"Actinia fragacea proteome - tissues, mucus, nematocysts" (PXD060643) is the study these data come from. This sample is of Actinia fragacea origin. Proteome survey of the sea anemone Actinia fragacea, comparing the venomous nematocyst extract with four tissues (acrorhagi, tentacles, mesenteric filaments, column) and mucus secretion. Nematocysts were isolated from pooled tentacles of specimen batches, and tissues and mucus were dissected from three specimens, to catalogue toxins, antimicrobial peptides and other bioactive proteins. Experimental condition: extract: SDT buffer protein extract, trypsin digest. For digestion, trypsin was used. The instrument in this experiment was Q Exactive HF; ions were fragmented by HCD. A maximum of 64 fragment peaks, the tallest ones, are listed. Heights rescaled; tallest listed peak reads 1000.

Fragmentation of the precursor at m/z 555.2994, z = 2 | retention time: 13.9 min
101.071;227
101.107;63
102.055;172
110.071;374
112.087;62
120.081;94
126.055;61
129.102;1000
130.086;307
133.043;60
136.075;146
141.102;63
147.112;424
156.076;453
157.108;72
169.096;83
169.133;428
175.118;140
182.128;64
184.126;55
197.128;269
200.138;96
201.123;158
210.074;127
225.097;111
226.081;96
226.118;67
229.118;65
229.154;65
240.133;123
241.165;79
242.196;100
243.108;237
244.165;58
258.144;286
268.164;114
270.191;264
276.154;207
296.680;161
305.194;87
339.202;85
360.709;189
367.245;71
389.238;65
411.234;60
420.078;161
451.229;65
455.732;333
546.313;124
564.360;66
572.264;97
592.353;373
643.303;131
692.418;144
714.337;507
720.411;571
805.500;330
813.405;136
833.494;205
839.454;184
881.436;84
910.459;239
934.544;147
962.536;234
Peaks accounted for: 156.08 -> y1 +H; 243.11 -> y2 +S; 572.26 -> y5 +TDI; 643.30 -> y6 +A; 714.34 -> y7 +A; 813.41 -> y8 +V; 910.46 -> y9 +P; 455.73 -> y9++; 200.14 -> b2 +KA; 225.10 -> y2-H2O; 182.13 -> b2-H2O; 101.11 -> a1; 268.16 -> internal APV; 339.20 -> internal APVA; 110.07 -> imm(H)
First choice: KAPVAATDISH
Confidence in the match: 99%
Alternatives: none found
Mods: none | Mass error: -3.1 ppm | Share of listed intensity explained: 26% | Bond coverage: 7 of 10 | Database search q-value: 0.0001 | Protein match: Histone-binding protein N1/N2-like isoform X1 (LOC116293519, A0A6P8HW04) | Position in protein: 486-496 | Cleavage: one end was not made by the enzyme | Order not fixed by the main ion series: K1-A2, T7-I9